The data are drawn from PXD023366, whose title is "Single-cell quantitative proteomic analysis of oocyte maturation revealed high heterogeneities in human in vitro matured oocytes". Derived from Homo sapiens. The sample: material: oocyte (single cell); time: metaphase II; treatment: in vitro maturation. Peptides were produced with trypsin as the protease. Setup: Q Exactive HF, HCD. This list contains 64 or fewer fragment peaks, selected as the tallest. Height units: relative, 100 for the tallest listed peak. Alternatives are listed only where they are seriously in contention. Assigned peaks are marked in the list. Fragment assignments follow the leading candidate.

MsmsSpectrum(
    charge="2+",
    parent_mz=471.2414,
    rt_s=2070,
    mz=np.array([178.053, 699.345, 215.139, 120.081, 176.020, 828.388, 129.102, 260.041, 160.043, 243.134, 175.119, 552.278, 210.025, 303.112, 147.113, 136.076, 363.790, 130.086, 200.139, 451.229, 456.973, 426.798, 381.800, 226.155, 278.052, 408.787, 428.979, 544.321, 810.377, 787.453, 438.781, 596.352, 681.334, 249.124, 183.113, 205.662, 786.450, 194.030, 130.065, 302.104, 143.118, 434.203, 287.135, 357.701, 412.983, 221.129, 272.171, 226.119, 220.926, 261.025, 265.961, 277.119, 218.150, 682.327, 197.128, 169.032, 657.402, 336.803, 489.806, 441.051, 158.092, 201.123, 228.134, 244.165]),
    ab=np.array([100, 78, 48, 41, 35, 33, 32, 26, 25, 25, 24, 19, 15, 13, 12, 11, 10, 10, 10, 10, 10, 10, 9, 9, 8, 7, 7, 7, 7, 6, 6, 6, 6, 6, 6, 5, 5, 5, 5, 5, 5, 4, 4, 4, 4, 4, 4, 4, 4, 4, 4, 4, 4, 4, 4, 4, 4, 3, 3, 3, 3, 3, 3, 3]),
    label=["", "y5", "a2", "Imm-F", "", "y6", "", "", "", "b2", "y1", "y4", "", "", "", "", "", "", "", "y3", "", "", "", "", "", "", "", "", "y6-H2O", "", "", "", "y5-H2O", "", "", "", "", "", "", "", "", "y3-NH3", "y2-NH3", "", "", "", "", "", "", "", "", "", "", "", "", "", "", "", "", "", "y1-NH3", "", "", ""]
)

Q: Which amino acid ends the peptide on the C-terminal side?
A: Arginine (R)

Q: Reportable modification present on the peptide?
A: No modifications to list.

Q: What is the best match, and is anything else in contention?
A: IEFTFER
P(correct): 99%
Lower-ranked matches: none found

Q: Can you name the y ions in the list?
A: y1, y3, y4, y5 and y6.

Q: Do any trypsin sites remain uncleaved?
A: Missed sites: 0.